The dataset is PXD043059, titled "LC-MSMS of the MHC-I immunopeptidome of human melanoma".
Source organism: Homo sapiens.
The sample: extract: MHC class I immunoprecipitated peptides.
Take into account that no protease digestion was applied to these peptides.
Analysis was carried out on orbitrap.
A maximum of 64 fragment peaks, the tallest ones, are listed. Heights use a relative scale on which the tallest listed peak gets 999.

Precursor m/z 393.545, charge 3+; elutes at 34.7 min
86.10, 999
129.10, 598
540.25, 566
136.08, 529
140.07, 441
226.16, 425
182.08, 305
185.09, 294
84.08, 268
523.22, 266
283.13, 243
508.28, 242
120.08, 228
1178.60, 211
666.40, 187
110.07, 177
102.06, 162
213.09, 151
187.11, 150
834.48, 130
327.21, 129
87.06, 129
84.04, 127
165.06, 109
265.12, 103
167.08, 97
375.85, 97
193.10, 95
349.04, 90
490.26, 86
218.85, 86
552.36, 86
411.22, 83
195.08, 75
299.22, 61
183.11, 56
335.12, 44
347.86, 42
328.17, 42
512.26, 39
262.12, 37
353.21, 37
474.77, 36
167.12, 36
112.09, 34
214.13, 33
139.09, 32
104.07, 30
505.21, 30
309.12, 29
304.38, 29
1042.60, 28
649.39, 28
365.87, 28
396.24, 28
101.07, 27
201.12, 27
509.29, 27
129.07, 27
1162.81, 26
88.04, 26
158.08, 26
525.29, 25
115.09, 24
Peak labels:
182.08 → y1
283.13 → y2
411.22 → y3
508.28 → y4
834.48 → y7
474.77 → y8^2+
525.29 → y9^2+
265.12 → y2-H2O
490.26 → y4-H2O
213.09 → b2-H2O
540.25 → b5-H2O
102.06 → a1
214.13 → internal GR
226.16 → internal PK
327.21 → internal PKT
328.17 → internal NGR
84.08 → imm(K-NH3)
86.10 → imm(L/I)
87.06 → imm(N)
112.09 → imm(R-NH3)
136.08 → imm(Y)
Best hit: ETNGRIPKTY - 99%
Chemical formula: C51H83N15O17; Calculated monoisotopic mass: 1177.6091 Da; Matched intensity: 53%; Bonds covered: 7 of 9; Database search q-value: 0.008; Taxon: Homo sapiens; Precursor neutral mass: 1177.613 Da